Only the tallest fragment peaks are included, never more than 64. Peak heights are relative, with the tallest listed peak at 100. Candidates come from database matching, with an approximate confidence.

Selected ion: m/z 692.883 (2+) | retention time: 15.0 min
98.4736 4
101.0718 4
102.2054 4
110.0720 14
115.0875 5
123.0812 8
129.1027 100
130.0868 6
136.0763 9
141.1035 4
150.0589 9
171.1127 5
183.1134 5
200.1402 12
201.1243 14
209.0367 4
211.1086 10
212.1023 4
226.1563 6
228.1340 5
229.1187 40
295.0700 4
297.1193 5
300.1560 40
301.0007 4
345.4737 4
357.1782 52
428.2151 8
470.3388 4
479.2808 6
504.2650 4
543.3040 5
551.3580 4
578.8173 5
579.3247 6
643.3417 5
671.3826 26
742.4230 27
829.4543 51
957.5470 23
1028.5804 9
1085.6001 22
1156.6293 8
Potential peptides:
1. [+27.9949]-TVAGAKSAPNRTAL (confidence 90%)
PTMs: formylation on the N-terminus | Cleavages seen: 7 of 13 | Source protein: Large ribosomal subunit protein bL25 (rplY, A0A0K2G7Z5) | Residues: 64-77 | Precursor neutral mass: 1383.751 Da | Residues the ladder does not order: T1-V2, P9-L14
Identified fragments:
98.4736 4 ?
101.0718 4 ?
102.2054 4 ?
110.0720 14 ?
115.0875 5 ?
123.0812 8 ?
129.1027 100 ?
130.0868 6 ?
136.0763 9 ?
141.1035 4 ?
150.0589 9 ?
171.1127 5 internal VA
183.1134 5 ?
200.1402 12 internal AK
201.1243 14 a2
209.0367 4 ?
211.1086 10 b2-H2O
212.1023 4 internal PN
226.1563 6 ?
228.1340 5 internal VAG
229.1187 40 b2
295.0700 4 ?
297.1193 5 ?
300.1560 40 b3
301.0007 4 ?
345.4737 4 ?
357.1782 52 b4
428.2151 8 b5
470.3388 4 ?
479.2808 6 y9(2+)
504.2650 4 ?
543.3040 5 y11(2+)
551.3580 4 ?
578.8173 5 y12(2+)
579.3247 6 ?
643.3417 5 b7
671.3826 26 y6
742.4230 27 y7
829.4543 51 y8
957.5470 23 y9
1028.5804 9 y10
1085.6001 22 y11
1156.6293 8 y12

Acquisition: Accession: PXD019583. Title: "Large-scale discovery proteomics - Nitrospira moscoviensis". Sample origin: Nitrospira moscoviensis. Experimental condition: strain: M-1; genome: NZ_CP011801.1; material: cells; medium: NOB mineral salts medium with nitrite; setting: membrane bioreactor, steady state; extract: membrane protein fraction (DDM solubilised). The protease here was chymotrypsin. Analysis was carried out on Q Exactive.